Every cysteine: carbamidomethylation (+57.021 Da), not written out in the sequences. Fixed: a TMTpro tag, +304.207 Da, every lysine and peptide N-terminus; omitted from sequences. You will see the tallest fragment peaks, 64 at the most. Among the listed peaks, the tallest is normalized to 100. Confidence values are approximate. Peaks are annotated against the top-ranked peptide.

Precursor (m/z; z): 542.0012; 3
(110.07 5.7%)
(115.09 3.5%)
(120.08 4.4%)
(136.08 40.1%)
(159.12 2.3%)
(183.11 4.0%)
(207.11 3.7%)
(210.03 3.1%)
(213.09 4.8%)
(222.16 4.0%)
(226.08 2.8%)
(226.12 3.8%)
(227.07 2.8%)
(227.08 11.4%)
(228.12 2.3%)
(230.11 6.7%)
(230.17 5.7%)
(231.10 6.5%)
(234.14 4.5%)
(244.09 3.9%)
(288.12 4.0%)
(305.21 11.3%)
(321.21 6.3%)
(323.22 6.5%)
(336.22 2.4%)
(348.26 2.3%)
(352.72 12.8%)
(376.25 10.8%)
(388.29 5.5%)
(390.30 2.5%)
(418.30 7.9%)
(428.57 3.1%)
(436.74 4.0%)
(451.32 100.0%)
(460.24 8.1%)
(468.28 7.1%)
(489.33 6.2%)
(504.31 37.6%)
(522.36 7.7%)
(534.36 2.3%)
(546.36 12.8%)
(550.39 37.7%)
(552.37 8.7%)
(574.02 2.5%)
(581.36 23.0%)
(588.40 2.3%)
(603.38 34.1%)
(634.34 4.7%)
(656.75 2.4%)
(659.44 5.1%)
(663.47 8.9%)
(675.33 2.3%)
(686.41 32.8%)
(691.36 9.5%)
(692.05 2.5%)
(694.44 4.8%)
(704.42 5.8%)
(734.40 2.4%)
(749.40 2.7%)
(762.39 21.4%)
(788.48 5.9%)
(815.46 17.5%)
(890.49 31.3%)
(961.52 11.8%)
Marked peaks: y1 (451.32), y2 (550.39), y3 (663.47), b1 (376.25), b2 (504.31), b3 (603.38), b4 (704.42), b6 (890.49), b7 (961.52), b4-H2O (686.41), b5-H2O (815.46), a1 (348.26), internal-TE-H2O (213.09), internal-TE (231.10), internal-TEG (288.12), whole tag (305.21)
Likeliest peptide: AQVTEGALVK
Certainty: confident
Alternative assignments: none close
PTMs: only the fixed ones; Mass error: -2.1 ppm; Intensity explained: 54%; Order not fixed by the main ion series: E5-G6

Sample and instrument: Proteins were subjected to digestion with trypsin. Note that the instrument was Orbitrap Exploris 480. The software merged each recognised isotope cluster into one peak at charge 1.